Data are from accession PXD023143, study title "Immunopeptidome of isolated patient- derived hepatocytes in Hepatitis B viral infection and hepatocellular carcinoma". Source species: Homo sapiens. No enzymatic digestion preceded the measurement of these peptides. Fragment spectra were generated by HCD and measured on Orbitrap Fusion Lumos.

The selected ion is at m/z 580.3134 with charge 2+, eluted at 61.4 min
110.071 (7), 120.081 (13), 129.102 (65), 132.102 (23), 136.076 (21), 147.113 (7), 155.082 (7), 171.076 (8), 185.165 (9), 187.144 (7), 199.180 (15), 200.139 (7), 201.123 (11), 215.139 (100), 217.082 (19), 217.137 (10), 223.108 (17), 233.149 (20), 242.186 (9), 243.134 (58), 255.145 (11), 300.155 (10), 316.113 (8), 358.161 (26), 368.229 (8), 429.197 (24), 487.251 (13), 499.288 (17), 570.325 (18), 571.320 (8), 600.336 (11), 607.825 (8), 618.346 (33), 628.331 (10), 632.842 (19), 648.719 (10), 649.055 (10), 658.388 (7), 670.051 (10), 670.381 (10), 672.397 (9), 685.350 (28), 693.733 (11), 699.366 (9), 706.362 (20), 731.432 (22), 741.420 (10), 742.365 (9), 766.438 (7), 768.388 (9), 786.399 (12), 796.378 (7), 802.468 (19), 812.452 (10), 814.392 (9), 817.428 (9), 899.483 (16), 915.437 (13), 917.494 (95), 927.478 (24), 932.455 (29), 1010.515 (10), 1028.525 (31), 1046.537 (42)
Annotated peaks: 215.139 = a2, 917.494 = y9, 243.134 = b2, 1046.537 = y10, 618.346 = y6, 1028.525 = b10, 358.161 = b3, 429.197 = b4, 927.478 = b9, 132.102 = y1, 731.432 = y7, 233.149 = y2, 802.468 = y8, 217.082 = int DT, 899.483 = y9-H2O, 600.336 = y6-H2O, 300.155 = int DAL, 1010.515 = b10-H2O, 670.381 = b6, 812.452 = b8, 741.420 = b7, 242.186 = int LK, 316.113 = int EDA, 200.139 = int KA
Best candidate: IEDALKAADTI
Confidence: 99%
Runners-up: none
Theoretical neutral mass: 1158.6132 Da
Mass error: -0.8 ppm
Bonds covered: 10 of 10
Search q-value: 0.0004
From protein: Carbamoyl-phosphate synthase [ammonia], mitochondrial (CPS1, P31327)
Order not shown by the fragments: none